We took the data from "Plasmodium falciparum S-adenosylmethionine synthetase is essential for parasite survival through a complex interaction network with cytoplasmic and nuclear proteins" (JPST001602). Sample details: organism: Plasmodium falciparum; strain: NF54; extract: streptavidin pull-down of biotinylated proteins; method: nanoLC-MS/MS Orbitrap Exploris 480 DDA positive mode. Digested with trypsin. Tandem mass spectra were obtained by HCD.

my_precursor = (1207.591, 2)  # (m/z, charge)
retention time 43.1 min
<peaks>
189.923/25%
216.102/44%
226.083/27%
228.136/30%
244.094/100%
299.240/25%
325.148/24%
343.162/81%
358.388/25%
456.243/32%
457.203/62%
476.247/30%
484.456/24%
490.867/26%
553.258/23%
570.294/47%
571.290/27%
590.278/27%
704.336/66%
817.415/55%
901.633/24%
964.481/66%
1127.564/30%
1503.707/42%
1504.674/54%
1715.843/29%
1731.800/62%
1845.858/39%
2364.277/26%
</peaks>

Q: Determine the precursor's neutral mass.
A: Computed: 2413.167 Da. Method: (m/z − 1.00728) × 2.

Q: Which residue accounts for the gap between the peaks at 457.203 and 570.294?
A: Subtraction gives 113.091, which matches the residue mass of leucine or isoleucine (L/I) (113.084).

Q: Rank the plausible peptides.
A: NEVNLLDINDFYFLNNTNNK
Confidence in the match: 99%

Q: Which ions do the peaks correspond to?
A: 216.102 a2; 226.083 b2-H2O; 228.136 int. NL; 244.094 b2; 325.148 b3-H2O; 343.162 b3; 456.243 int. EVNL; 457.203 b4; 476.247 y4; 553.258 b5-NH3; 570.294 b5; 571.290 int. FYFL; 590.278 y5; 704.336 y6; 817.415 y7; 964.481 y8; 1127.564 y9; 1503.707 y12; 1731.800 y14

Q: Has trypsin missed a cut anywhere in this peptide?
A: Zero missed sites.

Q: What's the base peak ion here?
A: mz=244.094; ion=b2; description=the first 2 residues (NE), charge 1+